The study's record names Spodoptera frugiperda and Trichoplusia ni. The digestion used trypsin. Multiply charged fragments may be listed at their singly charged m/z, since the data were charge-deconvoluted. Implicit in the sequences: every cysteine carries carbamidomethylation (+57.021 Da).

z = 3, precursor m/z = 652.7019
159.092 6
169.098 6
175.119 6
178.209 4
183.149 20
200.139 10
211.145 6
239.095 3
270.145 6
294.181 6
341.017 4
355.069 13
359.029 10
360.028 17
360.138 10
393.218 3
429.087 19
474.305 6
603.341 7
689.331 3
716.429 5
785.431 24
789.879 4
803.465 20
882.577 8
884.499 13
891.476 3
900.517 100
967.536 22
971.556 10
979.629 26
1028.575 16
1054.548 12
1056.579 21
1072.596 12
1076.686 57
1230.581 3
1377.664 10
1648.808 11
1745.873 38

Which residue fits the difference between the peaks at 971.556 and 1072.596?
Taking the difference yields 101.040, in agreement with threonine (T), residue mass 101.048.

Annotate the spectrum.
  175.119 y1 +R
  474.305 y4 +SLV
  603.341 y5 +E
  716.429 y6 +L
  803.465 y7 +S
  900.517 y8 +P
  971.556 y9 +A
  1072.596 y10 +T
  785.431 b7
  393.218 b7²⁺
  884.499 b8 +V
  1056.579 b10 +TA
  967.536 b9-H2O
  169.098 internal-PA
  270.145 internal-TAP

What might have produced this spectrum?
SPYRPALVTAPSLESLVR (confidence 99%)

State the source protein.
Uncharacterized protein LOC113495265 isoform X1 (LOC113495265, A0A7E5VN16, Trichoplusia ni), residues 1541 to 1558.

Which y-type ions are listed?
y1, y4, y5, y6, y7, y8, y9 and y10.

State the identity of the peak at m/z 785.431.
m/z 785.431 is due to b7, that is, the first 7 residues (SPYRPAL), charge 1+.

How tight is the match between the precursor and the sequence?
Taking 652.7019 as the calculated m/z, the error equals -0.1 ppm.